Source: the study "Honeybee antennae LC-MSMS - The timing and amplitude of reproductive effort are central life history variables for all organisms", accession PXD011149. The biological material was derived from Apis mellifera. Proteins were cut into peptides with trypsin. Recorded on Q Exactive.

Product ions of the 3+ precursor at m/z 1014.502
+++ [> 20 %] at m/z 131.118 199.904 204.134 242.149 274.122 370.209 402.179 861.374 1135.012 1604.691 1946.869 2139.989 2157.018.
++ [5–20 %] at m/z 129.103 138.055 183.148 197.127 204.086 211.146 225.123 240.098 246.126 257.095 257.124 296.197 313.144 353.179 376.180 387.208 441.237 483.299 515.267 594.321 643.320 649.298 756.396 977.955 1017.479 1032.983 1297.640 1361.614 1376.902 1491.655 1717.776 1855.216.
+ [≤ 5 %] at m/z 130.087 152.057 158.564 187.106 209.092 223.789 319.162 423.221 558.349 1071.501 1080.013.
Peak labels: y2 at 204.134 | y3 at 319.162 | y4 at 376.180 | y6 at 649.298 | y8 at 861.374 | y9 at 1017.479 | y12 at 1361.614 | y14 at 1604.691 | y15 at 1717.776 | b2 at 274.122 | b3 at 387.208 | b4 at 515.267 | b5 at 643.320 | b6 at 756.396 | y1-H2O at 129.103 | y1-NH3 at 130.087 | y2-NH3 at 187.106 | y19-H2O at 2139.989 | y20-NH3++ at 1135.012 | a2 at 246.126 | int. LQQ at 370.209 | int. C[+57.0215]LQ at 402.179
Hits:
1. LC[+57.0215]LQQLQPITEINEC[+57.0215]ALRPDIC[+57.0215]GN[+0.9840]GK - 0.99
Modifications: carbamidomethylation on C2, carbamidomethylation on C15, carbamidomethylation on C22 and deamidation on N24
Monoisotopic mass: 3040.4780 Da
Intensity explained: 44%
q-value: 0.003
Protein's organism: Apis mellifera
Precursor neutral mass: 3040.484 Da